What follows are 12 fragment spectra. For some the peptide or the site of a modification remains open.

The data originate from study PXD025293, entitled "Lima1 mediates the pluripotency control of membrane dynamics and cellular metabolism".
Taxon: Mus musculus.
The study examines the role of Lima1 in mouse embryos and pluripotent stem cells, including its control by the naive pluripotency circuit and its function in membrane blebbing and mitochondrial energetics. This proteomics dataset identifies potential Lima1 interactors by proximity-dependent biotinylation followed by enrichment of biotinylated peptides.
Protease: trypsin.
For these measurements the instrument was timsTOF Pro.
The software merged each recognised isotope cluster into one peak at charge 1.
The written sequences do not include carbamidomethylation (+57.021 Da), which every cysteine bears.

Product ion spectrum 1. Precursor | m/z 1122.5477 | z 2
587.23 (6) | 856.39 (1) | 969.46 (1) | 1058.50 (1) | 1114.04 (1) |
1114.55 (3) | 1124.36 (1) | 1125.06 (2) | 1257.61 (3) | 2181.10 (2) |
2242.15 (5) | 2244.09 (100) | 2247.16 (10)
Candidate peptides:
#1 DFLSFYTLPSTVM[Oxidation]HHPAHK [0.50]
Peak annotations: b7-18 at 856.39; b8-18 at 969.46; precursor-17^2 at 1114.04; y11 at 1257.61; precursor at 2244.09

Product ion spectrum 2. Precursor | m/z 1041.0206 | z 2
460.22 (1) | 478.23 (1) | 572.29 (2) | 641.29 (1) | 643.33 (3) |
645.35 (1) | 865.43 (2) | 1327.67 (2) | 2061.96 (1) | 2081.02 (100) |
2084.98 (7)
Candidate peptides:
#1 YNSIYIGSQDALIAHYPR [0.90]
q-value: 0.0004
Protein match: Splicing factor 3B subunit 1 (Sf3b1, Q99NB9)
Peptide ends: one end was not made by the enzyme
Peak annotations: b4-18 at 460.22; b4 at 478.23; y4 at 572.29; b5 at 641.29; y5 at 643.33; y12 at 1327.67

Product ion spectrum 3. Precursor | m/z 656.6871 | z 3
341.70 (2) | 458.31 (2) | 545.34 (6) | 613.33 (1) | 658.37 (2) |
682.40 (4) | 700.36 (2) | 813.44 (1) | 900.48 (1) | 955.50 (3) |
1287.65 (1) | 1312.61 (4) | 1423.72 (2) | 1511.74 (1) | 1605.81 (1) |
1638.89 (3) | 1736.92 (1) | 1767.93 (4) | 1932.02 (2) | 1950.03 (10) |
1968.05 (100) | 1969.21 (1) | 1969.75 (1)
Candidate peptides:
#1 SIEDRVISLSGEHSIIGR [0.99]
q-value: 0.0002
Protein match: Superoxide dismutase [Cu-Zn] (Sod1, P08228)
Peptide ends: one end was not made by the enzyme
Peak annotations: y6^2 at 341.70; y4 at 458.31; y5 at 545.34; y6 at 682.40; b6 at 700.36; b7 at 813.44; b8 at 900.48; y9 at 955.50; b13 at 1423.72; b15-18 at 1605.81; y15 at 1638.89; b16 at 1736.92; y16 at 1767.93; precursor at 1968.05

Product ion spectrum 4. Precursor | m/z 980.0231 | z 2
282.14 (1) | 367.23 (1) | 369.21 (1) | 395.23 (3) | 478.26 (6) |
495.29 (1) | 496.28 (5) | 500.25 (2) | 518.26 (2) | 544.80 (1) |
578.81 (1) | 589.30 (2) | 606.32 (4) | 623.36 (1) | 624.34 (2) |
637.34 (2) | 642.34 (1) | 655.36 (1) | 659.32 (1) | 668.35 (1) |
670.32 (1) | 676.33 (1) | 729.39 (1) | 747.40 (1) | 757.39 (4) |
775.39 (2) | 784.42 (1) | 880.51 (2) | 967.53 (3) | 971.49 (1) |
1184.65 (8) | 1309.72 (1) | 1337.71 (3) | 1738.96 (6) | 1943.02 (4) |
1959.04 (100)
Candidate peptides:
#1 GYPTVASVPHSIINGYKR [0.90]
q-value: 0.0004
Protein match: Large ribosomal subunit protein uL10 (Rplp0, P14869)
Peptide ends: one end was not made by the enzyme
Peak annotations: b5-18 at 500.25; b5 at 518.26; b6 at 589.30; y5 at 637.34; b7 at 676.33; b15^2 at 747.40; b8-18 at 757.39; b8 at 775.39; y10 at 1184.65; y16 at 1738.96; precursor at 1959.04

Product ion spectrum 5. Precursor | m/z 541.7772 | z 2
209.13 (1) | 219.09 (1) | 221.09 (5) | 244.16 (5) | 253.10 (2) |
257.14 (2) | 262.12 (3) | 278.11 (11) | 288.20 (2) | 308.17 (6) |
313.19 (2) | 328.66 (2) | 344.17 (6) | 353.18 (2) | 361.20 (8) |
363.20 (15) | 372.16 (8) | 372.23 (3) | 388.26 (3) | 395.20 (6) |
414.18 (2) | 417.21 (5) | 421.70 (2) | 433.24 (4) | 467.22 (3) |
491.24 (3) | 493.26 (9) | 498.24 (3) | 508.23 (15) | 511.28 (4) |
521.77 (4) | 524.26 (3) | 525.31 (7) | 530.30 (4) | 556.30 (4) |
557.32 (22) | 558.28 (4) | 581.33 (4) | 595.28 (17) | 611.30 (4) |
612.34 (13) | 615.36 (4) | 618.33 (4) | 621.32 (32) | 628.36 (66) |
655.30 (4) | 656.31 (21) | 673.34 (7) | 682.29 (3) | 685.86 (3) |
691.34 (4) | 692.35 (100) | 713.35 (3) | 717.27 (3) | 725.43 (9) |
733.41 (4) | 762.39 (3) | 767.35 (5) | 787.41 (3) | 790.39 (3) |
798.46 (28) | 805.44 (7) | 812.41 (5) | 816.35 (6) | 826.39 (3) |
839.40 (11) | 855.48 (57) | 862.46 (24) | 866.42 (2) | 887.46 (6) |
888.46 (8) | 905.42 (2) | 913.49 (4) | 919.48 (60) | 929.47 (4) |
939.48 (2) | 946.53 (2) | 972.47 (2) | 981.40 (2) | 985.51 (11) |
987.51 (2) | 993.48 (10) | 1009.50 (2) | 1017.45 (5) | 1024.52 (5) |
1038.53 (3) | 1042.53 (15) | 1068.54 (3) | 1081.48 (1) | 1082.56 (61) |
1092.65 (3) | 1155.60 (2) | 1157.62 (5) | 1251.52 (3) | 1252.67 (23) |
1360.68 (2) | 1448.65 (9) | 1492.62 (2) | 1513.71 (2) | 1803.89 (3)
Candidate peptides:
#1 YGGIALM[Oxidation]WR [0.99]
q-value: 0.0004
Protein match: 6-phosphogluconate dehydrogenase, decarboxylating (Pgd, Q9DCD0)
Peptide ends: one end was not made by the enzyme
Peak annotations: b2 at 221.09; b3 at 278.11; y2-17 at 344.17; y2 at 361.20; y3 at 508.23; y4-64 at 557.32; y4 at 621.32; y5-64 at 628.36; y5 at 692.35; y7-64 at 798.46; y6 at 805.44; y8-64 at 855.48; y7 at 862.46; y8 at 919.48

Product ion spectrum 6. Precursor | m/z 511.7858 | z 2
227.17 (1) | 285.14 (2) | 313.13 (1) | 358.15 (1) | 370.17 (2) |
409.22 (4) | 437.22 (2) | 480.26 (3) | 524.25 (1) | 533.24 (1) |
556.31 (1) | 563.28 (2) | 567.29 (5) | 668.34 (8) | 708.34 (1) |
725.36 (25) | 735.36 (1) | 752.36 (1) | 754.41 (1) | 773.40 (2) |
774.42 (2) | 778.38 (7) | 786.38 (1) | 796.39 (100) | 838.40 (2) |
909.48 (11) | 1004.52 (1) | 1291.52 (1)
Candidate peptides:
#1 IIAGTSAYAR [0.99]
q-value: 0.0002
Protein match: Serine hydroxymethyltransferase, mitochondrial (Shmt2, Q9CZN7)
Peptide ends: one end was not made by the enzyme
Peak annotations: b2 at 227.17; y3 at 409.22; y4 at 480.26; y5 at 567.29; y6 at 668.34; y7 at 725.36; y8-18 at 778.38; y8 at 796.39; y9 at 909.48

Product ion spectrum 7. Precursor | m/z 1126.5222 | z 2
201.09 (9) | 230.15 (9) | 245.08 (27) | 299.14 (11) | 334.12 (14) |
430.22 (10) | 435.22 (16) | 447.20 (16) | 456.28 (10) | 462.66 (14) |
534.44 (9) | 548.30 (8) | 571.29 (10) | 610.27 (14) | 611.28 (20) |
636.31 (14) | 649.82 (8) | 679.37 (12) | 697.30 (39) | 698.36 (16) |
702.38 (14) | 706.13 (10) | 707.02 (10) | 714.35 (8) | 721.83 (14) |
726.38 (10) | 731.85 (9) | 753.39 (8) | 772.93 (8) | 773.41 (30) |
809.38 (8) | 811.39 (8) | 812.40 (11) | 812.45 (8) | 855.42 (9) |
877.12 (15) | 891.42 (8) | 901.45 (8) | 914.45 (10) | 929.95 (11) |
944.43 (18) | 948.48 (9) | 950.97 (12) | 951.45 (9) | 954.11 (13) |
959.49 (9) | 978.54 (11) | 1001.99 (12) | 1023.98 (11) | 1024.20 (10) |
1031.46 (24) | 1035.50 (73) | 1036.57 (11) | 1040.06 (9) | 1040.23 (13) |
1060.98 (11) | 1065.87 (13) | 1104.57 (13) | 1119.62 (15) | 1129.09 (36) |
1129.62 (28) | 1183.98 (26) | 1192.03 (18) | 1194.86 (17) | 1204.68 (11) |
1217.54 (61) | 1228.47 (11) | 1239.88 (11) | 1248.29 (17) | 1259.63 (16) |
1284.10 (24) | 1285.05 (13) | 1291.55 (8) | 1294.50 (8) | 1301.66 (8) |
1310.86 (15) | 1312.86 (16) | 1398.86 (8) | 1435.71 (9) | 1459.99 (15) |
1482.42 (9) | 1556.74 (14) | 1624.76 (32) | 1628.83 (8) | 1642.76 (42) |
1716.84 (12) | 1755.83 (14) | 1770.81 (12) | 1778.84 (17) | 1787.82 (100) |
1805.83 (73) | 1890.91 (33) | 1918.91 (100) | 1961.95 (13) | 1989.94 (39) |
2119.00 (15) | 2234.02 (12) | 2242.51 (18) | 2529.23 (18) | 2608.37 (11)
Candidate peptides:
#1 YYFYHGLSWPQLSYIAED [0.99]
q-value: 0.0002
Peptide ends: one end was not made by the enzyme
Peak annotations: internal AE at 201.09; y2-18 at 245.08; a2 at 299.14; y3 at 334.12; internal SYIA at 435.22; y4 at 447.20; y5 at 610.27; y6 at 697.30; b11^2 at 721.83; b7 at 944.43; b15-18^2 at 950.97; b15-17^2 at 951.45; b8 at 1031.46; y9 at 1035.50; b9 at 1217.54; b13-18 at 1624.76; b13 at 1642.76; y15 at 1778.84; b14-18 at 1787.82; b14 at 1805.83; a15 at 1890.91; b15 at 1918.91; a16 at 1961.95; b16 at 1989.94; b17 at 2119.00

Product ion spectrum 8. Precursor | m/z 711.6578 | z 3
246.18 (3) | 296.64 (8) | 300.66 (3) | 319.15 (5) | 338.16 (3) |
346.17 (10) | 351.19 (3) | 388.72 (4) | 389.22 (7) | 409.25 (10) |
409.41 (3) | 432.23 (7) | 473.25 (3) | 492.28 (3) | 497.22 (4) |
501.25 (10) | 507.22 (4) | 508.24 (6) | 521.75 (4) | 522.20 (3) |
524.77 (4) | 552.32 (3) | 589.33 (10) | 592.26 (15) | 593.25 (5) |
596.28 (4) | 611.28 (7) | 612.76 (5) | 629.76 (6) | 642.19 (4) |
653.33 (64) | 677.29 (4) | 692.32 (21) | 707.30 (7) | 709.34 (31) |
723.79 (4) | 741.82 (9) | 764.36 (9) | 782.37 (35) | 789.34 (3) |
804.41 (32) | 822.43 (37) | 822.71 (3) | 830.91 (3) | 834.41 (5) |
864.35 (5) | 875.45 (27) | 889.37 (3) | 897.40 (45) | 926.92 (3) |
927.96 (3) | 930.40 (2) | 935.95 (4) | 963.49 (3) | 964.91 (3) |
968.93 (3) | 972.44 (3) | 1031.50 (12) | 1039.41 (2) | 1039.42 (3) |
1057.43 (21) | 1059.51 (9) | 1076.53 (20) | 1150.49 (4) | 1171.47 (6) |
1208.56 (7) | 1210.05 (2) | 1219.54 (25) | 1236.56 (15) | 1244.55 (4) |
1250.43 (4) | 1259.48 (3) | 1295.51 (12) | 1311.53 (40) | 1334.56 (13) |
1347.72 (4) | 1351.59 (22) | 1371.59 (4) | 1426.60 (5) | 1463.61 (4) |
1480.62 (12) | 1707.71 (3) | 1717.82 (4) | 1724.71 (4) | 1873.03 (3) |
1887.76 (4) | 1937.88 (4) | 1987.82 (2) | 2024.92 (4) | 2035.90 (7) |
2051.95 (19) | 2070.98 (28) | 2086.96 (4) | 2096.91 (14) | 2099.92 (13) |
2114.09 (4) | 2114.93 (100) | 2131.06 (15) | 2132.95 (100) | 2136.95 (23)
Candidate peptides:
#1 QAHLCVLAS[Dehydrated]NCDEPM[Oxidation]YVK [0.75]
Peak annotations: y2 at 246.18; b5-18^2 at 296.64; b3-18 at 319.15; b6-18^2 at 346.17; y3 at 409.25; b4-18 at 432.23; y4-64 at 492.28; y5-64 at 589.33; b5-18 at 592.26; b5-17 at 593.25; y5 at 653.33; b6-17 at 692.32; b6 at 709.34; y6-18 at 764.36; y6 at 782.37; b14^2 at 789.34; b7-18 at 804.41; b7 at 822.43; b8-18 at 875.45; y7 at 897.40; y8-18 at 1039.42; y8 at 1057.43; b10-17 at 1059.51; b10 at 1076.53; y9 at 1171.47; a11 at 1208.56; b11-17 at 1219.54; b11 at 1236.56; y11 at 1311.53; b12-17 at 1334.56; b12 at 1351.59; b13-17 at 1463.61; b13 at 1480.62; b15-17 at 1707.71; b15 at 1724.71; b16 at 1887.76; precursor at 2132.95

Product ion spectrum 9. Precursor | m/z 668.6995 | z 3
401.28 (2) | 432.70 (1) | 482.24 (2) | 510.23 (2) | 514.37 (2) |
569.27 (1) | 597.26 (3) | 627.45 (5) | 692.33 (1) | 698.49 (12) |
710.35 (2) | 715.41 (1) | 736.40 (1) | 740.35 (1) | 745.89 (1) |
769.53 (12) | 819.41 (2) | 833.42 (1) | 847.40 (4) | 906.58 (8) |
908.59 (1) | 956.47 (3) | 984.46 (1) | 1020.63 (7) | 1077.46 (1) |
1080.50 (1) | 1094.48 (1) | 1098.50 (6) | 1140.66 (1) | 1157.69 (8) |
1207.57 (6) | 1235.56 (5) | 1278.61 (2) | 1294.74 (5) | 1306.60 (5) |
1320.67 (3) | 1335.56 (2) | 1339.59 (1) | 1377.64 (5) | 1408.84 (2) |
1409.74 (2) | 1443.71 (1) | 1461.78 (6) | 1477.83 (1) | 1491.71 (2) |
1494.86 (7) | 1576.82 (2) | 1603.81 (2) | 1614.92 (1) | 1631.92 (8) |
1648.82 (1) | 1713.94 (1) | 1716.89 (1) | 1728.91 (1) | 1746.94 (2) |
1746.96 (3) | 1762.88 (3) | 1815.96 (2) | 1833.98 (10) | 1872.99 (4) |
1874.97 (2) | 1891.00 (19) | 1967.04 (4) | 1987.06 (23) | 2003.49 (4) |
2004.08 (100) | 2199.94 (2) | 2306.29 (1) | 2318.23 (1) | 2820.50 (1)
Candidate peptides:
#1 LGSDHSLHHNHAALILIR [0.99]
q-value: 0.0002
Protein match: FAST kinase domain-containing protein 4 (Tbrg4, Q91YM4)
Peptide ends: one end was not made by the enzyme
Peak annotations: y3 at 401.28; a5 at 482.24; b5 at 510.23; y4 at 514.37; a6 at 569.27; b6 at 597.26; y5 at 627.45; b7-18 at 692.33; y6 at 698.49; b7 at 710.35; y7 at 769.53; a8 at 819.41; b8 at 847.40; y8 at 906.58; a9 at 956.47; b9 at 984.46; y9 at 1020.63; b10-18 at 1080.50; b10 at 1098.50; y10-17 at 1140.66; y10 at 1157.69; a11 at 1207.57; b11 at 1235.56; a12 at 1278.61; y11 at 1294.74; b12 at 1306.60; b13 at 1377.64; y13-17 at 1477.83; y13 at 1494.86; b15 at 1603.81; y14 at 1631.92; b16 at 1716.89; y15 at 1746.96; y16-18 at 1815.96; y16 at 1833.98; y17-18 at 1872.99; y17 at 1891.00; precursor at 2004.08

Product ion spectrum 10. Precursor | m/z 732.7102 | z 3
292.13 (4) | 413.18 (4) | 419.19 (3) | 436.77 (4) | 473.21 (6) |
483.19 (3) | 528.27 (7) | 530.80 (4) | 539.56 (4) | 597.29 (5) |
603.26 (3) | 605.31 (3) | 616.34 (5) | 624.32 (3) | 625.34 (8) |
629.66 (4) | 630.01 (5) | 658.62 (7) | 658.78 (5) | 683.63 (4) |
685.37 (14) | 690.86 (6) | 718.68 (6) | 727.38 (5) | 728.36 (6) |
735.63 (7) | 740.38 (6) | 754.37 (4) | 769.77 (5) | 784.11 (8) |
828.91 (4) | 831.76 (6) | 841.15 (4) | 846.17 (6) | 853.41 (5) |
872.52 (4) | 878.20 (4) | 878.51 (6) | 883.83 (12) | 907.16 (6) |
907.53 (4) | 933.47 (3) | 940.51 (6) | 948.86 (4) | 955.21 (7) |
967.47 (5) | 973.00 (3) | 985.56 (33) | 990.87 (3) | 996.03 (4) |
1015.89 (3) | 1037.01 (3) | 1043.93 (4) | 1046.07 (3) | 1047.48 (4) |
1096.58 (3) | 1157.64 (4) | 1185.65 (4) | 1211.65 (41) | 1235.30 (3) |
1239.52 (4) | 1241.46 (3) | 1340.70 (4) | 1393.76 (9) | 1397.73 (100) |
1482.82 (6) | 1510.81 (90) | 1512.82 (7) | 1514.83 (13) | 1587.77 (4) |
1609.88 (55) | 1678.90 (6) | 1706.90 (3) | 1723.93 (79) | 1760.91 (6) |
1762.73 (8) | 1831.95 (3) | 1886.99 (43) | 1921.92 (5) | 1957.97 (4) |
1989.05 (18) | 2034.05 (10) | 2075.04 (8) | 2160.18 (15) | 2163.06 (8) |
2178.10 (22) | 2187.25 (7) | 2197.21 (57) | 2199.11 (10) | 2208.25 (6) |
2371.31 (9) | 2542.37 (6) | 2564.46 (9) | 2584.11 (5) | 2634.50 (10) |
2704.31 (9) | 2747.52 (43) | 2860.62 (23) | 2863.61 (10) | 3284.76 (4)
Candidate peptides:
#1 AVVHTHLLNPEWLVNYFGS [0.35]
Peak annotations: y3-18 at 292.13; internal PEW at 413.18; y4 at 473.21; internal PEWLV at 625.34; b12-17^2 at 690.86; y8-18 at 967.47; b9 at 985.56; b11 at 1211.65; b12 at 1397.73; a13 at 1482.82; b13 at 1510.81; b14 at 1609.88; b15-17 at 1706.90; b15 at 1723.93; b16 at 1886.99; b17 at 2034.05

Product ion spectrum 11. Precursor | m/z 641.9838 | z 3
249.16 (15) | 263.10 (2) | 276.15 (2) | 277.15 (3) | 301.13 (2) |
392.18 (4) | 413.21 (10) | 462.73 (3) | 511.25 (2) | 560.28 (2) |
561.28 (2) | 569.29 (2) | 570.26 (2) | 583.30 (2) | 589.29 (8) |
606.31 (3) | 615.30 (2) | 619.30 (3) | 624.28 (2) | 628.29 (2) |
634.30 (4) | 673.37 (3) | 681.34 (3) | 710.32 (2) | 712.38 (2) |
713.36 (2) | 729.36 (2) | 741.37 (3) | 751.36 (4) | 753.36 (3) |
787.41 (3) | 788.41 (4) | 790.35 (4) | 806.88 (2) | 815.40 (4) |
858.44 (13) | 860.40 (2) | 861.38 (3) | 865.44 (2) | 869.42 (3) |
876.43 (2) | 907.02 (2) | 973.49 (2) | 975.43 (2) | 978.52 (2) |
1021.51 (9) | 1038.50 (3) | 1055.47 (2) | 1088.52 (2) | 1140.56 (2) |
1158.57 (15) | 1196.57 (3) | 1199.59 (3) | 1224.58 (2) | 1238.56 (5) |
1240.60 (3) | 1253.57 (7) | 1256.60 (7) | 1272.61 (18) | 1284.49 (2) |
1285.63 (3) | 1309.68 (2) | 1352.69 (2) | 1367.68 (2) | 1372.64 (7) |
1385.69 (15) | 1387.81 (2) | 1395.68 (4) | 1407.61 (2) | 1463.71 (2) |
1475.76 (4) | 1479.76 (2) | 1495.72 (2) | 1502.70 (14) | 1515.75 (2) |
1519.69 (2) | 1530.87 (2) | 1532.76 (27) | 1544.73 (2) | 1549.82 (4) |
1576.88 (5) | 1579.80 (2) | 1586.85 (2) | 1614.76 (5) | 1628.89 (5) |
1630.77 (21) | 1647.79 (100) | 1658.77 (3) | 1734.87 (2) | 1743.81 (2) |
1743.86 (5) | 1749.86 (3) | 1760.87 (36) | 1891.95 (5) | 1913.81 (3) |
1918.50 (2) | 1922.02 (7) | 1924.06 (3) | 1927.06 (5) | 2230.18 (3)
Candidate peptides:
#1 YLDFINHYANLFHEK [0.99]
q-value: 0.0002
Protein match: Cytoplasmic dynein 1 heavy chain 1 (Dync1h1, Q9JHU4)
Peptide ends: one end was not made by the enzyme
Peak annotations: a2 at 249.16; internal DF at 263.10; y2 at 276.15; b2 at 277.15; b3 at 392.18; y3 at 413.21; y4 at 560.28; y10-17^2 at 628.29; y5 at 673.37; y6 at 787.41; y13-18^2 at 815.40; y7 at 858.44; y8 at 1021.51; y9-18 at 1140.56; y9 at 1158.57; y10 at 1272.61; y11-18 at 1367.68; y11 at 1385.69; y12 at 1532.76; b13-18 at 1630.77; y13 at 1647.79; y14-17 at 1743.86; y14 at 1760.87

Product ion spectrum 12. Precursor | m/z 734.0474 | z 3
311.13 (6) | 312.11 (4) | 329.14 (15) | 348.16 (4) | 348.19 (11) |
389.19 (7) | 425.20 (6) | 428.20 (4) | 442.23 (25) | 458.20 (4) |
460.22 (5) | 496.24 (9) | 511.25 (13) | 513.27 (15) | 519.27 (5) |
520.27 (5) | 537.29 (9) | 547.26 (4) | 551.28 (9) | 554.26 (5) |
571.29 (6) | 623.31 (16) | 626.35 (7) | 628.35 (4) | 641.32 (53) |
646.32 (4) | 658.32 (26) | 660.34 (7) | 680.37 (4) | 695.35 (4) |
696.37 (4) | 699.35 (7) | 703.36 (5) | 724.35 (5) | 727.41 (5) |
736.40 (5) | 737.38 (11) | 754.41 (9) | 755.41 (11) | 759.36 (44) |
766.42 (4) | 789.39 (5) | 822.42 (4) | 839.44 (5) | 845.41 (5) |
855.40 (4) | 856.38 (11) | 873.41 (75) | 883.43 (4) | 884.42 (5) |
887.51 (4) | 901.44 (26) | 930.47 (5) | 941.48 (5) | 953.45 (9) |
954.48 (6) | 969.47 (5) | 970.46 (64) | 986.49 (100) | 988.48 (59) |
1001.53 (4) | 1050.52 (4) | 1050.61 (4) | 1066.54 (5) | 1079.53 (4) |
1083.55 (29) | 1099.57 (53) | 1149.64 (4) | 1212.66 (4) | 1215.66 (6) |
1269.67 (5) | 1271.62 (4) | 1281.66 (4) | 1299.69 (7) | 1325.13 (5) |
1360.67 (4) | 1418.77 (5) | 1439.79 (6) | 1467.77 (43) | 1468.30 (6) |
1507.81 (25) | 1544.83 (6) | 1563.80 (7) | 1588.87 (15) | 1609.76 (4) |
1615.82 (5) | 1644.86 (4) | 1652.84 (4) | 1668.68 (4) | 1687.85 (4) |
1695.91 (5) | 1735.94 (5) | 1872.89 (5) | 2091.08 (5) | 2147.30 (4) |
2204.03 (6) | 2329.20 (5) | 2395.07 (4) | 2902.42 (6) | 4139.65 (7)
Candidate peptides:
#1 QAEIAQLM[Oxidation]SLIINTFYSNK [0.99]
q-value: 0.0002
Peptide ends: one end was not made by the enzyme
Peak annotations: b3-18 at 311.13; b3 at 329.14; internal LM[Oxidation]S at 348.16; y3 at 348.19; internal QLM[Oxidation] at 389.19; b4-17 at 425.20; y7-18^2 at 428.20; b4 at 442.23; internal AQLM[Oxidation] at 460.22; b5-17 at 496.24; y4 at 511.25; b5 at 513.27; b6-18 at 623.31; b6 at 641.32; y5 at 658.32; b7-18 at 736.40; b7-17 at 737.38; b7 at 754.41; y6 at 759.36; y7-18 at 855.40; y7-17 at 856.38; y7 at 873.41; b8-18 at 883.43; b8-17 at 884.42; b8 at 901.44; y8-17 at 969.47; b9-18 at 970.46; y8 at 986.49; b9 at 988.48; b10-18 at 1083.55; y9 at 1099.57; y10 at 1212.66; y11 at 1299.69